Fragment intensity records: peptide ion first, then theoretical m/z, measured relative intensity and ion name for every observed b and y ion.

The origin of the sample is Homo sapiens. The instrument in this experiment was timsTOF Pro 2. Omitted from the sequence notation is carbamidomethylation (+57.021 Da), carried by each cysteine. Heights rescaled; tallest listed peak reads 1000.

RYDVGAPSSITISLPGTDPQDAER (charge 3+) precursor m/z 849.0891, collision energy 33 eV
375.199  157 = y3+
543.247  371 = y10++
574.291  500 = b11++
599.789  714 = y11++
630.833  771 = b12++
674.349  143 = b13++
699.847  386 = y13++
715.337  157 = y6+
1046.526  1000 = b10+
1085.486  143 = y10+
1147.574  314 = b11+
1198.570  171 = y11+
1285.602  143 = y12+

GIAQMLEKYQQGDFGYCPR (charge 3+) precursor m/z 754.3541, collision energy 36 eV
272.172  329 = y2+
432.202  171 = y3+
501.249  686 = b5+
550.235  1000 = y9++
595.266  314 = y4+
614.333  400 = b6+
652.287  643 = y5+
743.376  357 = b7+
759.843  300 = y12++
799.356  757 = y6+
824.365  386 = y13++
871.471  557 = b8+
914.383  143 = y7+
946.427  757 = y15++
971.404  143 = y8+
1010.456  529 = y16++
1045.975  300 = y17++
1099.463  171 = y9+
1227.521  143 = y10+
1390.584  457 = y11+

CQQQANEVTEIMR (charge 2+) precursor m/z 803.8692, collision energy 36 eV
289.096  443 = b2+
306.159  773 = y2+
417.155  783 = b3+
419.243  877 = y3+
545.214  849 = b4+
548.286  377 = y4+
616.251  377 = b5+
649.334  651 = y5+
730.294  226 = b6+
748.402  688 = y6+
859.336  415 = b7+
877.445  538 = y7+
991.488  236 = y8+
1062.525  1000 = y9+
1190.583  708 = y10+
1301.579  189 = b11+
1318.642  292 = y11+
1432.620  283 = b12+

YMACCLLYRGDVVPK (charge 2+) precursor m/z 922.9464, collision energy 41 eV
244.166  1000 = y2+
295.111  435 = b2+
343.234  222 = y3+
366.148  194 = b3+
442.302  407 = y4+
614.351  102 = y6+
770.452  204 = y7+
799.294  629 = b6+
933.515  194 = y8+
1159.683  93 = y10+
1403.590  93 = b11+
1479.745  204 = y12+
1502.659  213 = b12+
1601.727  231 = b13+

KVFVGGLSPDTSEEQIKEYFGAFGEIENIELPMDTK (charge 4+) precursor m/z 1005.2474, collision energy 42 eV
248.160  490 = y2+
363.187  250 = y3+
588.350  470 = b6+
591.281  750 = y5+
701.434  200 = b7+
704.365  540 = y6+
723.859  1000 = b14++
788.466  360 = b8+
833.407  250 = y7+
946.491  100 = y8+
1000.546  430 = b10+
1054.531  270 = b19++
1060.534  460 = y9+
1101.594  470 = b11+
1128.065  110 = b20++
1156.576  110 = b21++
1189.577  430 = y10+
1192.094  310 = b22++
1265.629  250 = b23++
1294.139  110 = b24++
1302.661  120 = y11+
1358.661  110 = b25++
1415.203  340 = b26++
1479.724  230 = b27++
1536.745  120 = b28++
1659.274  350 = y29++
1687.854  270 = b16+

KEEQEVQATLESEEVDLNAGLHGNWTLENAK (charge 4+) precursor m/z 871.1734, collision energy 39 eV
332.193  482 = y3+
372.182  455 = b6++
431.227  209 = y7++
436.211  91 = b7++
461.235  509 = y4+
471.730  600 = b8++
515.246  291 = b4+
522.254  655 = b9++
574.320  209 = y5+
578.796  236 = b10++
585.289  91 = y10++
643.317  418 = b11++
644.289  691 = b5+
670.341  191 = y12++
675.367  400 = y6+
743.357  364 = b6+
762.881  382 = y14++
819.423  109 = y15++
865.410  245 = b15++
871.416  200 = b7+
876.937  1000 = y16++
926.471  754 = y17++
942.453  300 = b8+
990.992  464 = y18++
1032.511  345 = y9+
1043.500  336 = b9+
1055.514  227 = y19++
1072.005  273 = b19++
1099.030  455 = y20++
1100.516  291 = b20++
1156.584  100 = b10+
1163.551  236 = y21++
1169.570  109 = y10+
1282.654  409 = y11+
1285.627  91 = b11+
1339.675  354 = y12+
1372.659  418 = b12+
1410.712  109 = y13+

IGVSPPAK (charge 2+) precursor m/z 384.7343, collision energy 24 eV
315.203  58 = y3+
412.255  1000 = y4+
499.287  741 = y5+
598.356  153 = y6+
655.377  413 = y7+

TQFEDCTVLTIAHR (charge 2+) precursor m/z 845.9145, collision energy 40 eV
230.114  960 = b2+
312.178  228 = y2+
377.182  406 = b3+
383.215  1000 = y3+
496.299  396 = y4+
506.225  99 = b4+
597.347  406 = y5+
621.251  287 = b5+
710.431  723 = y6+
809.499  287 = y7+
882.330  356 = b7+
910.547  99 = y8+
981.398  228 = b8+
1070.578  376 = y9+
1094.482  465 = b9+
1185.604  119 = y10+
1314.647  406 = y11+
1461.715  228 = y12+

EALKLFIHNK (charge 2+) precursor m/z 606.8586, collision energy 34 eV
261.156  540 = y2+
398.215  760 = y3+
511.299  880 = y4+
658.367  440 = y5+
702.419  500 = b6+
771.451  700 = y6+
815.503  1000 = b7+
899.546  780 = y7+